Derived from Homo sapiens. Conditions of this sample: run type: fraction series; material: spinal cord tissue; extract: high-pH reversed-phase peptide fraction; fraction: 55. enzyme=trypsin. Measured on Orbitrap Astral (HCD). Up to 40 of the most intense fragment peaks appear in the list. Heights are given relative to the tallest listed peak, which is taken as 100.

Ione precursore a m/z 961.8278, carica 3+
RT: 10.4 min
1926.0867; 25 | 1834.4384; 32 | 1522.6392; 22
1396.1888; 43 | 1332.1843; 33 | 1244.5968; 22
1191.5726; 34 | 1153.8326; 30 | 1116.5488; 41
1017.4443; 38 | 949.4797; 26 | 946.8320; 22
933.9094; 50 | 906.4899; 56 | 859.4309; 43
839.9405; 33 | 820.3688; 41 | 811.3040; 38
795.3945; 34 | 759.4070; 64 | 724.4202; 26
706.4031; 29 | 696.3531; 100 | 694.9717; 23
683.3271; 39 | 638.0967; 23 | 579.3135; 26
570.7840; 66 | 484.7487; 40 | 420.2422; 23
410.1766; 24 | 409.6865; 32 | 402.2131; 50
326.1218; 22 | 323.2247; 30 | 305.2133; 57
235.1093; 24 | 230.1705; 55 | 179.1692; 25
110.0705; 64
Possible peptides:
1. (+304.21)-DFEPILEQQIHQDDFGESK(+304.21) 90%
Mods: a TMTpro tag on the N-terminus and a TMTpro tag on K19 | Elemental formula: C116[13C]14H197N27[15N]4O42 | Error: +1.1 ppm | Bond coverage: 5 of 18 | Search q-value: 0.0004 | From protein: Elongator complex protein 1 (ELP1, O95163) | Stretches of unproven order: F2-E3, P4-I5, L6-D13, D14-F15, G16-K19
Fragment ions: 696.35 b3; 110.07 imm(H); 305.21 intact tag; 906.49 b5; 859.43 y12-H2O²⁺; 795.39 y11-H2O²⁺; 706.40 y4-H2O; 724.42 y4; 949.48 b13²⁺; 420.24 b1